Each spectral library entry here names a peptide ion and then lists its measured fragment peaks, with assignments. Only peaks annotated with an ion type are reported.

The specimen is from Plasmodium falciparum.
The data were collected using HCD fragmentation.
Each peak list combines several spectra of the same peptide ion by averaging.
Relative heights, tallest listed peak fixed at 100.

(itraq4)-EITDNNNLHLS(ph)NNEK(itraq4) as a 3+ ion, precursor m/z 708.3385
145.109	15	whole tag
274.151	14	b1
291.215	54	y1
387.236	17	b2
402.247	26	y2-H2O
420.256	19	y2
470.274	22	b3-H2O
484.258	58	y7-H3PO4 2+
534.299	28	y3
598.293	26	b9 2+
603.311	69	b4
648.341	30	y4
675.680	100	prec-H3PO4 3+
717.360	79	b5
830.450	51	y6-H3PO4
945.444	23	b7
967.507	23	y7-H3PO4
1058.522	18	b8
Conf.: 99%